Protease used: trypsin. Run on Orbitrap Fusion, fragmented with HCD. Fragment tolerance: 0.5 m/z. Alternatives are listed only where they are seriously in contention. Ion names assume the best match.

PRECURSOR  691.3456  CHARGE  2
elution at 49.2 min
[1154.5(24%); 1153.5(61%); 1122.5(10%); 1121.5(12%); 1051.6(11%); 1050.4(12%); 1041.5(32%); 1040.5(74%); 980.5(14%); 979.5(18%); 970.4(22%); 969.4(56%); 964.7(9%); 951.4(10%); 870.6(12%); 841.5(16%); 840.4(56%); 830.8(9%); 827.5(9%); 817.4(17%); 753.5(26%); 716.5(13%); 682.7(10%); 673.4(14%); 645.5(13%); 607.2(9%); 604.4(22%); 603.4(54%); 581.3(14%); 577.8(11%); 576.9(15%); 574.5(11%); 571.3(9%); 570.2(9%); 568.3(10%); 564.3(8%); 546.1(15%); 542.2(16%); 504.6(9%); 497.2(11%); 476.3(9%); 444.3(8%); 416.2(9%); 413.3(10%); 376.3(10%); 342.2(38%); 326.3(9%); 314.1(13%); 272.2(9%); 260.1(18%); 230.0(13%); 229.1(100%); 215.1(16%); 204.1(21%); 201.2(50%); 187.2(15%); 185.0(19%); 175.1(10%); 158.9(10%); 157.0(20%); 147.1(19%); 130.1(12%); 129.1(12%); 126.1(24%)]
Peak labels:
147.1,y1 +K
260.1,y2 +I
581.3,y5 +SSF
753.5,y7 +GD
840.4,y8 +S
969.4,y9 +E
1040.5,y10 +A
1153.5,y11 +I
229.1,b2 +VE
342.2,b3 +I
413.3,b4 +A
542.2,b5 +E
129.1,y1-18
130.1,y1-17
564.3,y5-17
951.4,y9-18
201.2,a2
314.1,a3
476.3,y4-18 or y9-18^2
841.5,y8 isotope
970.4,y9 isotope
1041.5,y10 isotope
1154.5,y11 isotope
Top hit: VEIAESGDSSFIK
Match probability: 0.99
Other contenders: none in contention
Modified residues: none | Calculated monoisotopic mass: 1380.6773 Da | Explained intensity: 55% | Backbone bonds with an ion: 8 of 12 | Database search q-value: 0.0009